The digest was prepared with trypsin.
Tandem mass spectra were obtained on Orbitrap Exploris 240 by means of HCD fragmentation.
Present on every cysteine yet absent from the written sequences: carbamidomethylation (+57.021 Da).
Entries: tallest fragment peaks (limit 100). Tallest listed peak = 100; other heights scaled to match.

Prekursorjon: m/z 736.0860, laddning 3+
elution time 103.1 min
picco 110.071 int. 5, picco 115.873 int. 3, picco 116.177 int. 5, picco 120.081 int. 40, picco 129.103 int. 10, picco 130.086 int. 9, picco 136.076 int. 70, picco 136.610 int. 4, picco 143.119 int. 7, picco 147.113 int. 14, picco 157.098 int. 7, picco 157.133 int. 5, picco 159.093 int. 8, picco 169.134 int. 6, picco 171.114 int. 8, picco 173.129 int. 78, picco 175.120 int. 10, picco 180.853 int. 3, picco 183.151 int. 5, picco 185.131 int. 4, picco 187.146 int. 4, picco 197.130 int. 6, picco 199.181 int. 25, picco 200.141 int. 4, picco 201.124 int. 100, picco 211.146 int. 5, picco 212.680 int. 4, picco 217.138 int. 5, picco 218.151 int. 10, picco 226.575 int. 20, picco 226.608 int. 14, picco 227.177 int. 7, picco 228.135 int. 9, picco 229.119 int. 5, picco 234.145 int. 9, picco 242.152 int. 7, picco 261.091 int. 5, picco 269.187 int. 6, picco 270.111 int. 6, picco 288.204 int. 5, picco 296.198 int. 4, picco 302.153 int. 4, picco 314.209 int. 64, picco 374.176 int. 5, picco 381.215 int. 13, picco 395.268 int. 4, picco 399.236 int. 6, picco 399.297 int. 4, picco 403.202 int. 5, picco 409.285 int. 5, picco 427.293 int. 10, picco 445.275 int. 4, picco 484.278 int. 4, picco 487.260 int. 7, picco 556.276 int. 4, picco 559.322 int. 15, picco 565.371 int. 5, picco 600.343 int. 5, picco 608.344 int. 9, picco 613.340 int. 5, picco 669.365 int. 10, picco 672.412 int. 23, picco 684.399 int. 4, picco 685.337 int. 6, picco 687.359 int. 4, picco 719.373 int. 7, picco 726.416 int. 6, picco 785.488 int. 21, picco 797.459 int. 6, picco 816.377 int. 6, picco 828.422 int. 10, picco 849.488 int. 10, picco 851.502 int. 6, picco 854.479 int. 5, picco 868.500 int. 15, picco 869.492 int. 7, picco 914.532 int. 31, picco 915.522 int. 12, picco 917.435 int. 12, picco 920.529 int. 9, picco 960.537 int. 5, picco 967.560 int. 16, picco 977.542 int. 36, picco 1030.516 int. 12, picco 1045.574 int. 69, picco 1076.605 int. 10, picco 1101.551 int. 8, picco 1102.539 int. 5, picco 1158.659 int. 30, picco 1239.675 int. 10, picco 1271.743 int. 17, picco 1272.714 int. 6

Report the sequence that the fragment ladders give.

Neutral precursor mass: 2205.236 Da, from m/z 736.0860 at charge 3+.

y series, read from the C-terminus, beginning at water plus a proton (19.018):
y1 147.113: +128.095 = K
y2 234.145: +87.032 = S
y3 381.215: +147.070 = F
y5 608.344: +227.129 = a gap (could be A + R, or L/I + N, or Q + V, in either order)
y7 849.488: +241.144 = a gap (could be L/I + Q, in either order)
y8 920.529: +71.041 = A
y9 977.542: +57.013 = G
y10 1076.605: +99.063 = V
y11 1239.675: +163.070 = Y
MH+ minus the last y ion: 966.57 = an open gap

b ions: N-terminus first, starting mass one proton (1.007):
b2 171.114: +170.107 = a gap (could be A + V, or G + L/I, in either order)
b3 302.153: +131.039 = M
b4 403.202: +101.049 = T
b6 613.340: +210.138 = a gap (could be L/I + P, in either order)
b7 726.416: +113.076 = L/I
b8 797.459: +71.043 = A
b9 868.500: +71.041 = A
b10 967.560: +99.060 = V

These steps get as far as {170.107}MT{210.138}LAAVYVGA{241.144}{227.129}FSK, leaving the gaps open. L stands for leucine or isoleucine, which have the same mass.

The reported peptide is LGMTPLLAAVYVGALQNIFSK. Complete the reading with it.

- LG: calculated 170.106, observed 170.107
- PL: calculated 210.137, observed 210.138
- LQ: calculated 241.143, observed 241.144
- NI: calculated 227.127, observed 227.129
Whole peptide: calculated 2205.223 Da, measured 2205.236.

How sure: 0.99
Identified fragments: 136.08 (imm Y), 120.08 (imm F), 977.54 (y_9), 967.56 (b_10), 868.50 (b_9), 147.11 (y_1), 381.22 (y_3), 849.49 (y_7), 1076.61 (y_10), 129.10 (y_1-H2O), 1239.68 (y_11), 234.15 (y_2), 920.53 (y_8), 228.14 (int(VGA)), 608.34 (y_5), 130.09 (y_1-NH3), 171.11 (b_2), 719.37 (y_6-NH3), 143.12 (a_2), 242.15 (int(AAV)), 726.42 (b_7), 797.46 (b_8), 613.34 (b_6), 565.37 (int(PLLAAV)), 403.20 (b_4), 395.27 (int(PLLA)), 302.15 (b_3)
Likely also present: TVLIMELINNIAK, charge 2, m/z 736.43; its peaks: 201.12 (b_2), 218.15 (y_2), 314.21 (b_3), 427.29 (b_4), 445.28 (y_4), 559.32 (y_5), 785.49 (y_7), 914.53 (y_8), 1045.57 (y_9), 1158.66 (y_10), 1271.74 (y_11)